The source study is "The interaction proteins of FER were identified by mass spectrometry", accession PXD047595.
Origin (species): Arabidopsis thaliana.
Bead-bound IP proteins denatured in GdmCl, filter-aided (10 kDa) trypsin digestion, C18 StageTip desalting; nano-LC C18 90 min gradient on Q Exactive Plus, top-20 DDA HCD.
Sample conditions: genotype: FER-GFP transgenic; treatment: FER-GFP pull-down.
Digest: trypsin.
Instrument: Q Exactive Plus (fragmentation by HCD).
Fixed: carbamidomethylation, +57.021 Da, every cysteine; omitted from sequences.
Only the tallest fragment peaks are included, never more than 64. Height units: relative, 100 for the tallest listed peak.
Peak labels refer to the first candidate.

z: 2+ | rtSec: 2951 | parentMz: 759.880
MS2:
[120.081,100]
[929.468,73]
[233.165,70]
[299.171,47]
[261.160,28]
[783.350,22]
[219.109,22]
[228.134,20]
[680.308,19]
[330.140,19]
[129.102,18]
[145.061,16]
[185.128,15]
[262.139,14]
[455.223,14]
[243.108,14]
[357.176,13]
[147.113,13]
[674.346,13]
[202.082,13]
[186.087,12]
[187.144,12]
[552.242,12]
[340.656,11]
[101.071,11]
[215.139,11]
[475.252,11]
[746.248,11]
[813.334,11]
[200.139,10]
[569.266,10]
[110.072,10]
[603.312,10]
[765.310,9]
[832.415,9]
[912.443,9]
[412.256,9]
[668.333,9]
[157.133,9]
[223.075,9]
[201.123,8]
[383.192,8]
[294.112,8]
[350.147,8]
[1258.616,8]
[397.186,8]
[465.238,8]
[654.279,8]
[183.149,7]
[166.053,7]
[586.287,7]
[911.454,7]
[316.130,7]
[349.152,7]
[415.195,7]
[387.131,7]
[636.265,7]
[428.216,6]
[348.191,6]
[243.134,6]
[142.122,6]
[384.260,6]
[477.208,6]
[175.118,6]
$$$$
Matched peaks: y1 +K at 147.113 | y2 +D at 262.139 | y4 +NV at 475.252 | y5 +Q at 603.312 | y6 +A at 674.346 | y8 +GT at 832.415 | y9 +P at 929.468 | y9(2+) at 465.238 | y12(2+) +GGQ at 586.287 | b2 +FL at 261.160 | b3 +S at 348.191 | y1-H2O at 129.102 | y9-H2O at 911.454 | y9-NH3 at 912.443 | a2 at 233.165 | int(SG) at 145.061 | int(GQ) at 186.087 | int(LS) at 201.123 | int(SGG) at 202.082 | int(QN) at 243.108 | int(SGGQ) at 330.140 | int(TAQN) at 415.195 | int(PGTAQ) at 455.223 | int(PGTAQN) at 569.266 | Imm-Q at 101.071 | Imm-F at 120.081
Likeliest peptide: FLSGGQPGTAQNVDK
Conf.: very high, 99%
Mods: none | Monoisotopic mass: 1517.7474 Da | Share of listed intensity explained: 56% | Measured neutral mass: 1517.745 Da